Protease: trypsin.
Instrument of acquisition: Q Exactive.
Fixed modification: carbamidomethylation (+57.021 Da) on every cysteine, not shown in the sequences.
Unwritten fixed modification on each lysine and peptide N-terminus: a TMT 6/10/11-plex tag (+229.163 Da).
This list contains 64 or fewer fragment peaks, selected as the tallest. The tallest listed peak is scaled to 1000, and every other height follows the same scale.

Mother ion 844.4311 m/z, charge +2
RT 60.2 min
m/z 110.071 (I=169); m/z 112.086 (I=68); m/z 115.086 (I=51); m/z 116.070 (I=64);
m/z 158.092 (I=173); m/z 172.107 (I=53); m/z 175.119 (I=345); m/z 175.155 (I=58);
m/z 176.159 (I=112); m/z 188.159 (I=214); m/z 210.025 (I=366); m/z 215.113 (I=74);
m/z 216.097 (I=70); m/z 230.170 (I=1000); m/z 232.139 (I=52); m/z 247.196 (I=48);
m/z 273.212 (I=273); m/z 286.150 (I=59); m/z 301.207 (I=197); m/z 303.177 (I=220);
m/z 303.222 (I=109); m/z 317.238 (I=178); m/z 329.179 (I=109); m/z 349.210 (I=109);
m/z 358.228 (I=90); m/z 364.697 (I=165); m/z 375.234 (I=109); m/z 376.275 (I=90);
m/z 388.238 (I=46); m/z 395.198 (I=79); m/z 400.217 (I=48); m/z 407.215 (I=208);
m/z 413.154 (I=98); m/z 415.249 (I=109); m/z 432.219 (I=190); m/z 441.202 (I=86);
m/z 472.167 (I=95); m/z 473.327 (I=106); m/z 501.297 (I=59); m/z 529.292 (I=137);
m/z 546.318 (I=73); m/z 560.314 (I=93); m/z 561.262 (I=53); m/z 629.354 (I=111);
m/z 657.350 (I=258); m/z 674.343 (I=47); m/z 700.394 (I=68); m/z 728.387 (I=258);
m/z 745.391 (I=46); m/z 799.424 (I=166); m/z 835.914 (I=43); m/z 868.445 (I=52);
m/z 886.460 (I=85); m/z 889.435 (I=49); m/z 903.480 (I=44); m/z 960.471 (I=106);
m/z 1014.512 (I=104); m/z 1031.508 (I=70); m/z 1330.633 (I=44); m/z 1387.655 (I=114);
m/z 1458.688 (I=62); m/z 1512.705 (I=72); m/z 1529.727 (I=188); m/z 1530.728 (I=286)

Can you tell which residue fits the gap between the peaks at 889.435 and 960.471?
The residue mass of alanine (A) is 71.037, which matches the gap of 71.036.

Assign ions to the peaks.
y1 at 175.119, y2 at 232.139, y3 at 303.177, y4 at 432.219, y5 at 561.262, y6 at 674.343, y8 at 889.435, y9 at 960.471, y10 at 1031.508, y13 at 1330.633, y14 at 1387.655, b1 at 301.207, b2 at 358.228, b3 at 415.249, b4 at 529.292, b5 at 657.350, b6 at 728.387, b7 at 799.424, b8 at 886.460, b9 at 1014.512, y1-NH3 at 158.092, y2-NH3 at 215.113, y3-NH3 at 286.150, b8-H2O at 868.445, a1 at 273.212, a4 at 501.297, a5 at 629.354, a6 at 700.394, precursor-NH3^2 at 835.914, int(SQ) at 216.097, int(SQL) at 329.179, int(ASQL) at 400.217, Imm-R-NH3 at 112.086, intact tag at 230.170

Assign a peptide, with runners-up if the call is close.
AGGNQAASQLEEAGR (prob. 99%)

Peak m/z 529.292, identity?
Peak m/z 529.292 -> b4: the first 4 residues (AGGN), charge 1+.